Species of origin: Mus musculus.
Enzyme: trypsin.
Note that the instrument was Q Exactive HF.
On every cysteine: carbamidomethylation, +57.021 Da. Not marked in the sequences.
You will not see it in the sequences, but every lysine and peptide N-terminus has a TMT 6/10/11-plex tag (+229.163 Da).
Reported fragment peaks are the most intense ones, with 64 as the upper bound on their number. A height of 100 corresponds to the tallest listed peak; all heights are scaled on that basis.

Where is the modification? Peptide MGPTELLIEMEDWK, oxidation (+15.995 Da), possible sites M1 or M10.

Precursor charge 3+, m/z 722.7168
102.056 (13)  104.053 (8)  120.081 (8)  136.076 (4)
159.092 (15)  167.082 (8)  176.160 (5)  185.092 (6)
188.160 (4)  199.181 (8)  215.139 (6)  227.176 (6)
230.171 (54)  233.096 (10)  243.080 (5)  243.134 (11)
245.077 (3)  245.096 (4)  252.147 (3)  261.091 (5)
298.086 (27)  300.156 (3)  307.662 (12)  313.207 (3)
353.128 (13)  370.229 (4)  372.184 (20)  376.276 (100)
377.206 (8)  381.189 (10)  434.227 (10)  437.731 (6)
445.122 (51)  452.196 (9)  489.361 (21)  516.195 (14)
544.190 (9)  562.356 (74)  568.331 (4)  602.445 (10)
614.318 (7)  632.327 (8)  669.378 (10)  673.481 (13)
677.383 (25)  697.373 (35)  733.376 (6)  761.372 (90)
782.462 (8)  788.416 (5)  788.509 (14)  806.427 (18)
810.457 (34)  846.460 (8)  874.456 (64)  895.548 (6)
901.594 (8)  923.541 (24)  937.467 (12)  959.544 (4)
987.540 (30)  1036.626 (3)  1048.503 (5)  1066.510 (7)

M(ox)GPTELLIEMEDWK, with M1 as the site. There is a fit between b5 at 761.372, b6 at 874.456 and b7 at 987.540 and M1, and none between b5 at 761.372, b6 at 874.456 and b7 at 987.540 and M10.

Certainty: very high, 99%
Labelled peaks:
y1	376.276
y2	562.356
y3	677.383
y4	806.427
y5	937.467
y6	1066.510
b1	377.206
b2	434.227
b4	632.327
b5	761.372
b6	874.456
b7	987.540
y4-H2O	788.416
y6-H2O	1048.503
b2-CH4SO	370.229
b4-CH4SO	568.331
b4-H2O	614.318
b5-CH4SO	697.373
b6-CH4SO	810.457
b7-CH4SO	923.541
b8-CH4SO	1036.626
a5	733.376
a6	846.460
a7	959.544
internal LL-CO	199.181
internal EL-CO	215.139
internal LL	227.176
internal EM-CO	233.096
internal EM-H2O	243.080
internal EL	243.134
internal ED	245.077
internal EM	261.091
immonium E	102.056
immonium M	104.053
immonium W	159.092
whole tag	230.171